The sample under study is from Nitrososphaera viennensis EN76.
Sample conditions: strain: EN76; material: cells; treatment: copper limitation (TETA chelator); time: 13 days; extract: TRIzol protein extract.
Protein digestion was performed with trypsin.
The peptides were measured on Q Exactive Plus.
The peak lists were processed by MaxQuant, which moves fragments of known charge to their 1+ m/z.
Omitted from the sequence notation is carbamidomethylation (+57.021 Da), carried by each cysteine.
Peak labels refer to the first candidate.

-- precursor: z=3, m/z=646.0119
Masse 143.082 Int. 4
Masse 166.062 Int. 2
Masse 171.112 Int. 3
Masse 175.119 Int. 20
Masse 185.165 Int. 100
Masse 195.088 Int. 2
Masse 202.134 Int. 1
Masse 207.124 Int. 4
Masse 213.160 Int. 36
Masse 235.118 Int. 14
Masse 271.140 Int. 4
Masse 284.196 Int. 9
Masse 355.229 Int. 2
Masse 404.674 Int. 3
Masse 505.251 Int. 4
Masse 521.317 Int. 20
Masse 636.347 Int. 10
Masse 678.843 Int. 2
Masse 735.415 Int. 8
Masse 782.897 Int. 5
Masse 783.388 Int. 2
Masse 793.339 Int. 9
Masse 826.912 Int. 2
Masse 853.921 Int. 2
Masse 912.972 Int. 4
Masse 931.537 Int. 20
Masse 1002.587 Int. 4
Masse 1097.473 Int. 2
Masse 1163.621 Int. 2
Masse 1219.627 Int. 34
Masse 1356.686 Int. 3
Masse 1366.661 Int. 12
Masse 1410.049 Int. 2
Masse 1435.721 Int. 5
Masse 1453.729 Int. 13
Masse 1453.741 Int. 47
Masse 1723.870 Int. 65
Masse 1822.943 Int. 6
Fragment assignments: 175.119 is y1 | 521.317 is y4 | 636.347 is y5 | 735.415 is y6 | 931.537 is y8 | 1219.627 is y11 | 1356.686 is y12 | 678.843 is y12^2 | 1453.741 is y13 | 826.912 is y15^2 | 1723.870 is y16 | 1822.943 is y17 | 213.160 is b2 | 284.196 is b3 | 355.229 is b4 | 1435.721 is y13-18 | 782.897 is y14-17^2 | 853.921 is y16-17^2 | 185.165 is a2 | 143.082 is AA internal | 171.112 is VA internal | 195.088 is HG internal | 207.124 is PH-28 internal | 235.118 is PH internal | 271.140 is AAQ internal
Assignment: IVAAQPHGCAPVVDAFKR
Confidence: confident
Molecular formula: C86H138N26O23S
Cleavages seen: 12 of 17
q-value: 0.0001
From protein: Threonine synthase (thrC2, A0A060HT42)
Protein positions: 262-279
Protein's organism: Nitrososphaera viennensis
Order not fixed by the main ion series: G8-A10, P11-V12, A15-K17